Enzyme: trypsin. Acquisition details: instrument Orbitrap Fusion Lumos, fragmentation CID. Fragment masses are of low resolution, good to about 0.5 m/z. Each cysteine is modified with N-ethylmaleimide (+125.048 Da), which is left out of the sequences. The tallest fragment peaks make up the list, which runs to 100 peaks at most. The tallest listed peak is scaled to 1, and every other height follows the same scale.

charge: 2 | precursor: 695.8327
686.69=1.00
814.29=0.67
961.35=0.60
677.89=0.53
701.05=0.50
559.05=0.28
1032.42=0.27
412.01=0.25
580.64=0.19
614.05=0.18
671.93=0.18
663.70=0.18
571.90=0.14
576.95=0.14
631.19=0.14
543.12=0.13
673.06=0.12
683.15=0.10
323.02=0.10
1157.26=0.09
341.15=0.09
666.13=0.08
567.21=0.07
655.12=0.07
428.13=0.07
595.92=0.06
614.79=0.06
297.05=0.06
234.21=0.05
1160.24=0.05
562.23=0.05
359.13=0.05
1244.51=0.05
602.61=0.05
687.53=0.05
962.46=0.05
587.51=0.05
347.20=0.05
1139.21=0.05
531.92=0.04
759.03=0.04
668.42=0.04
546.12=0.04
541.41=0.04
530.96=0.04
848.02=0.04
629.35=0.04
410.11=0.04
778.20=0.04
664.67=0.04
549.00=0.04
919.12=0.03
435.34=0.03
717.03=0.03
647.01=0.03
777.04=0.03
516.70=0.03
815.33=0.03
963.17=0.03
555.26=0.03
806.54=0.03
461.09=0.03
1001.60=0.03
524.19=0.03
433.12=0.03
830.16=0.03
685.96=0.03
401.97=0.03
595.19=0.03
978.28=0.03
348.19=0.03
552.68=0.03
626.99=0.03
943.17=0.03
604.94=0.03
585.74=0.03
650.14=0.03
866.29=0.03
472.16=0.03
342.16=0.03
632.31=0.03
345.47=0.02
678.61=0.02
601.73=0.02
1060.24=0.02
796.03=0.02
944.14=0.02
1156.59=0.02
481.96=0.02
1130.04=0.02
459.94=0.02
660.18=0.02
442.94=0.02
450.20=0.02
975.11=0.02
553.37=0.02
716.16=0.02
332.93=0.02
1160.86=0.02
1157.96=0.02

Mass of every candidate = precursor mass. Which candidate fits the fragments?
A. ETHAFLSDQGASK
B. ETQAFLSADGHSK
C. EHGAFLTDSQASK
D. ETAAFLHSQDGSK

ETQAFLSADGHSK, option B.

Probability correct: 99%
What each peak is: b3-H2O at 341.15, b3 at 359.13, y4-H2O at 410.11, b4-H2O at 412.01, y4 at 428.13, y5 at 543.12, b5-H2O at 559.05, y11-H2O²⁺ at 571.90, b5 at 576.95, y11²⁺ at 580.64, y6 at 614.05, y12²⁺ at 631.19, y7-H2O at 683.15, p-H2O²⁺ at 686.69, y7 at 701.05, y8 at 814.29, y8 13C at 815.33, y9 at 961.35, y9 13C at 962.46, y10 at 1032.42, b11 at 1157.26